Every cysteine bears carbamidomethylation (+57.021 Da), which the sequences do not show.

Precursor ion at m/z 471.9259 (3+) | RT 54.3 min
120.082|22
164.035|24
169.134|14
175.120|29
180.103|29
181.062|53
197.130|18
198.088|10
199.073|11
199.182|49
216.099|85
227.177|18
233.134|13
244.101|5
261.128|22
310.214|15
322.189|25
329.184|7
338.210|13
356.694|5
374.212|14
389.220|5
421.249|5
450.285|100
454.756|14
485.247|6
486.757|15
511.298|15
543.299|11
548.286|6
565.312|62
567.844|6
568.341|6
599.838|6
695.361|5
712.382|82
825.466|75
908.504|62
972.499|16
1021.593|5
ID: SQLLM[Oxidation]LFDKFR [very strong, 99%]
Modifications: oxidation on M5; Theoretical neutral mass: 1412.7486 Da; Intensity explained: 81%; Backbone bonds with an ion: 9 of 10; Source protein: GATOR1 complex protein NPRL3 (NPRL3, Q12980); Location: 538-548; Taxon: Homo sapiens
Explained peaks:
120.082|22 imm F
164.035|24 unassigned
169.134|14 unassigned
175.120|29 y1
180.103|29 unassigned
181.062|53 unassigned
197.130|18 unassigned
198.088|10 b2-H2O
199.073|11 b2-NH3
199.182|49 LL-CO internal
216.099|85 b2
227.177|18 LL internal
233.134|13 LM[Oxidation]-CO internal
244.101|5 unassigned
261.128|22 LM[Oxidation] internal
310.214|15 unassigned
322.189|25 y2
329.184|7 b3
338.210|13 unassigned
356.694|5 y5^2+
374.212|14 LLM[Oxidation] internal
389.220|5 unassigned
421.249|5 unassigned
450.285|100 y3
454.756|14 y7-CH4SO^2+
485.247|6 unassigned
486.757|15 y7^2+
511.298|15 y8-CH4SO^2+
543.299|11 y8^2+
548.286|6 y4-NH3
565.312|62 y4
567.844|6 y9-CH4SO^2+
568.341|6 y9-CH4SO^2+ M+1
599.838|6 y9^2+
695.361|5 y5-NH3
712.382|82 y5
825.466|75 y6
908.504|62 y7-CH4SO
972.499|16 y7
1021.593|5 y8-CH4SO

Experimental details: The origin of the sample is Homo sapiens. Protein digestion was performed with trypsin. Dissociation method: HCD.